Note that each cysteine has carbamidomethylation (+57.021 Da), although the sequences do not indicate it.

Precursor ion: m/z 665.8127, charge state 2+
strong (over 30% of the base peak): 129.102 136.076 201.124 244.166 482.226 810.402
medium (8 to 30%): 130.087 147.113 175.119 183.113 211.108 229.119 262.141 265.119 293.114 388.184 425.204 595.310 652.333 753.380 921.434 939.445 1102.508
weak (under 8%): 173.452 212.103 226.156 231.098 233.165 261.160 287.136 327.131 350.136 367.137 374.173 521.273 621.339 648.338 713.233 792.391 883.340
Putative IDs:
#1 EVYEGTGLGYDK, probability 99%
Formula: C59H87N13O22
Theoretical neutral mass: 1329.6089 Da
Precursor error: +1.5 ppm
Matched intensity: 76%
Cleavages seen: 10 of 11
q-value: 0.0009
Organism: Fusobacterium nucleatum
Observed mass: 1329.611 Da
Termini: one end was not made by the enzyme
Stretches of unproven order: E1-V2
Annotation: 129.102 y1-H2O | 130.087 y1-NH3 | 136.076 Imm-Y | 147.113 y1 | 201.124 a2 | 211.108 b2-H2O | 229.119 b2 | 262.141 y2 | 265.119 internal-YE-CO | 293.114 internal-YE | 350.136 internal-YEG | 374.173 b3-H2O | 425.204 y3 | 482.226 y4 | 595.310 y5 | 652.333 y6 | 753.380 y7 | 792.391 y8-H2O | 810.402 y8 | 921.434 y9-H2O | 939.445 y9 | 1102.508 y10

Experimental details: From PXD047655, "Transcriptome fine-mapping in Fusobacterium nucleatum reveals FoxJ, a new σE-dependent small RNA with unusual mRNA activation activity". Sample: Fusobacterium nucleatum subsp. nucleatum ATCC 23726. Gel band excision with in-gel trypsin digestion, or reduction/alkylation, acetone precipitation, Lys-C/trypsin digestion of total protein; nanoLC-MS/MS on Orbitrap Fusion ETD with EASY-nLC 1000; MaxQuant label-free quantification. The sample: strain: ATCC 23726; material: cells; genome: NZ_CP028109.1. Digestion: trypsin. MS2 spectra: HCD, acquired on Orbitrap Fusion.